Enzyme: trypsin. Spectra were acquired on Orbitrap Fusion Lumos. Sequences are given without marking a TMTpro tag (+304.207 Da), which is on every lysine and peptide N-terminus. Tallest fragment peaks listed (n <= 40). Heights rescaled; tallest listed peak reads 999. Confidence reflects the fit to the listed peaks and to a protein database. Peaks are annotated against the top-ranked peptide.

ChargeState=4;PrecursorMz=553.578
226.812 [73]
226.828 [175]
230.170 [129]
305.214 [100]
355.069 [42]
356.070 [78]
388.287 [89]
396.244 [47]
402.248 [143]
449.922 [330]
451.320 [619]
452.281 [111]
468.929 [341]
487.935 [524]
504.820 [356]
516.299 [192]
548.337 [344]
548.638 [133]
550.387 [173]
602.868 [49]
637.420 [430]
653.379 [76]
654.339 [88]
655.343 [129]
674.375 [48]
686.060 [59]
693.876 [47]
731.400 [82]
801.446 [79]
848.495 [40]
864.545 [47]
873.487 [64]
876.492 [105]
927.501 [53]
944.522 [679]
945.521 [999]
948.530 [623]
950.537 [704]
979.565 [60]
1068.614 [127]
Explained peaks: 451.320 -> y1; 550.387 -> y2; 637.420 -> y3; 864.545 -> y6; 979.565 -> y7; 504.820 -> b4 2+; 548.337 -> b5 2+; 674.375 -> b7 2+; 449.922 -> b7 3+; 468.929 -> b8 3+; 731.400 -> b9 2+; 487.935 -> b9 3+; 305.214 -> cleaved tag
Ranking:
#1 KVGDSHN(deam)GGISVK	firm, 98%
Mods: deamidation on N7 | Formula: C78[13C]21H166N20[15N]6O29 | Calculated monoisotopic mass: 2210.2841 Da | Bonds covered: 9 of 12 | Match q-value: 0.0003 | Protein match: YCE I like family protein (Bd2001, Q6MLK7) | Location: 39-51 | Precursor neutral mass: 2210.283 Da | Stretches of unproven order: K1-D4